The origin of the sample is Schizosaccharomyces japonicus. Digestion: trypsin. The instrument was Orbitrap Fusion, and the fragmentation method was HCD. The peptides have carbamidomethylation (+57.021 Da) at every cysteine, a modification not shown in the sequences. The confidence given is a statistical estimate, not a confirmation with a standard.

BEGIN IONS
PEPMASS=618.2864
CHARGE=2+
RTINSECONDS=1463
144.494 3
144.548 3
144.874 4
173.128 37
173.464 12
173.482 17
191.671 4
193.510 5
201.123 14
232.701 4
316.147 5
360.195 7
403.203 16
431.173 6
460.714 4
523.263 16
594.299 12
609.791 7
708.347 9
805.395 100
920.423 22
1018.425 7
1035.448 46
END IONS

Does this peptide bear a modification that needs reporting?
No modifications to list.

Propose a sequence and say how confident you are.
1. SLDDPNAYANR - confident, 99%

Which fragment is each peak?
ion	m/z
a2	173.128
b2	201.123
b3	316.147
y3	360.195
y7^2	403.203
b4	431.173
y8^2	460.714
y4	523.263
y5	594.299
y6	708.347
y7	805.395
y8	920.423
y9-17	1018.425
y9	1035.448

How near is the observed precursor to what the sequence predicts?
The calculated m/z comes out at 618.2862, for an error of +0.3 ppm.